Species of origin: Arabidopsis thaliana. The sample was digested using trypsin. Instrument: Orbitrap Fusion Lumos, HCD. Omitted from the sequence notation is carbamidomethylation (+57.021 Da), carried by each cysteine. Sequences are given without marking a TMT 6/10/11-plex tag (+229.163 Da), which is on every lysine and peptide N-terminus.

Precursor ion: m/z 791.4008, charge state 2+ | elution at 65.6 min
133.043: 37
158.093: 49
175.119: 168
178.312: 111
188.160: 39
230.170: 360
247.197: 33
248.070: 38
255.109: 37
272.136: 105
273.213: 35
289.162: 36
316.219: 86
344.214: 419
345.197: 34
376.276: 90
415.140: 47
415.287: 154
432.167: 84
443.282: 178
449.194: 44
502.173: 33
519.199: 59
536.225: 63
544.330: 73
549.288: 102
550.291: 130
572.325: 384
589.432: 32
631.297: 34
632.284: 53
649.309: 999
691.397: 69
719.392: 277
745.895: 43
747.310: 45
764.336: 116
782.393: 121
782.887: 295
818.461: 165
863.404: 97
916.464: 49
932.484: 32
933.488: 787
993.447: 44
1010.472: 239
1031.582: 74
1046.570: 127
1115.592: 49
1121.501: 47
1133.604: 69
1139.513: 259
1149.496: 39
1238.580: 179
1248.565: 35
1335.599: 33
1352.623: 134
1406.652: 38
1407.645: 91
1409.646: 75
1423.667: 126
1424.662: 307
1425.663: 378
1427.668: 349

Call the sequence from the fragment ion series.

With m/z 791.4008 and charge 2+, the precursor has a neutral mass of 1580.787 Da.

The y series goes from the C-terminus, and its starting value is water plus a proton (19.018):
y1 175.119: +156.101 = R
y2 289.162: +114.043 = N
y3 449.194: +160.032 = C(+57.02)
y4 536.225: +87.031 = S
y5 649.309: +113.084 = L/I
y6 764.336: +115.027 = D
y7 863.404: +99.068 = V
y8 1010.472: +147.068 = F
y9 1139.513: +129.041 = E
y10 1238.580: +99.067 = V
Subtracting the last y ion from MH+: 343.21 = N with the terminal +229.16

b ladder, read from the N-terminal end, beginning with a proton (1.007):
b1 344.214: +343.207 = N with the terminal +229.16
b2 443.282: +99.068 = V
b3 572.325: +129.043 = E
b4 719.392: +147.067 = F
b5 818.461: +99.069 = V
b6 933.488: +115.027 = D
b7 1046.570: +113.082 = L/I
b8 1133.604: +87.034 = S
Whole peptide (MH+, less water) minus the last b ion: 430.18 = residues not identified by this step

Matched peptide: NVEFVDLSCNR. Calculated mass: 1580.782 Da. The masses do not tell L from I, so that choice is not read from the ladders.

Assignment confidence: near certain
Peak annotations:
imm. C(cam): 133.043
y1-NH3: 158.093
y1: 175.119
cleaved tag: 230.170
SC internal: 248.070
y2-NH3: 272.136
y2: 289.162
a1: 316.219
b1: 344.214
a2: 415.287
y3-NH3: 432.167
b2: 443.282
y3: 449.194
y4-NH3: 519.199
y4: 536.225
a3: 544.330
b3: 572.325
y5-H2O: 631.297
y5-NH3: 632.284
y5: 649.309
a4: 691.397
b4: 719.392
y6-NH3: 747.310
y6: 764.336
p-H2O++: 782.393
p-NH3++: 782.887
b5: 818.461
y7: 863.404
b6-NH3: 916.464
b6: 933.488
y8-NH3: 993.447
y8: 1010.472
b7: 1046.570
b8-H2O: 1115.592
y9-H2O: 1121.501
b8: 1133.604
y9: 1139.513
y10: 1238.580